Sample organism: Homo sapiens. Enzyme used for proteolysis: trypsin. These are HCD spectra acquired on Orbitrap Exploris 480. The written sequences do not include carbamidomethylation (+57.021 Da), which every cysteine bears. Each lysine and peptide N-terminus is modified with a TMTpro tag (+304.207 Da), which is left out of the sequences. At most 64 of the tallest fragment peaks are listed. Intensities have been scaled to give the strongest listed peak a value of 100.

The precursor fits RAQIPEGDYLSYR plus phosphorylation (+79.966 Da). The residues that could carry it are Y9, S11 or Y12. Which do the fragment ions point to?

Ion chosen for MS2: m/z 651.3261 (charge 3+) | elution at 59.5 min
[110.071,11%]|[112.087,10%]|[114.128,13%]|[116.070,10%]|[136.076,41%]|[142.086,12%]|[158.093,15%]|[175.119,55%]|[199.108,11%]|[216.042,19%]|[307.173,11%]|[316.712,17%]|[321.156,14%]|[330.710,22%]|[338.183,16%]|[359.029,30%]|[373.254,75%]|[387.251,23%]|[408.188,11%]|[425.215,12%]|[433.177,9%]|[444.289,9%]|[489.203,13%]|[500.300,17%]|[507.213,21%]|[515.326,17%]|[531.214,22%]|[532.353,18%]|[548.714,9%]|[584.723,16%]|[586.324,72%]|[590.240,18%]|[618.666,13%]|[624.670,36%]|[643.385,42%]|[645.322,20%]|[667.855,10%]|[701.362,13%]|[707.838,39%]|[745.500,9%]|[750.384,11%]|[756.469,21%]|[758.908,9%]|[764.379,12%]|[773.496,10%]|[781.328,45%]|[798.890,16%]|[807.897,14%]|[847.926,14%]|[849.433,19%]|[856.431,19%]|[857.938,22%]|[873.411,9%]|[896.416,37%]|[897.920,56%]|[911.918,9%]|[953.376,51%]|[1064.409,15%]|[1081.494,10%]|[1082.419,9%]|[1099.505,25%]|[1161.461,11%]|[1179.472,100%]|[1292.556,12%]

When tested against y3 at 425.215, b9++ at 707.838 and b10++ at 764.379, the placement at Y9 holds and the placement at S11 does not. Ion(s) y2 at 338.183, b9++ at 707.838 and b11++ at 807.897: match for Y9, no match for Y12. The modification is located at Y9, i.e. RAQIPEGDY[+79.9663]LSYR.

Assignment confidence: near certain
Fragment annotation: 112.087 = immonium R-NH3; 136.076 = immonium Y; 158.093 = y1-NH3; 175.119 = y1; 216.042 = immonium Y(ph); 321.156 = y2-NH3; 330.710 = b3++; 338.183 = y2; 387.251 = b4++; 408.188 = y3-NH3; 425.215 = y3; 500.300 = b6++; 515.326 = b2-NH3; 532.353 = b2; 586.324 = b8++; 590.240 = y9++; 618.666 = precursor-H3PO4+++; 643.385 = b3-NH3; 645.322 = precursor-H2O+++; 707.838 = b9++; 745.500 = a4; 756.469 = b4-NH3; 764.379 = b10++; 773.496 = b4; 781.328 = y5; 798.890 = b11-H2O++; 807.897 = b11++; 953.376 = y7; 1064.409 = y8-H2O; 1082.419 = y8; 1161.461 = y9-H2O; 1179.472 = y9; 1292.556 = y10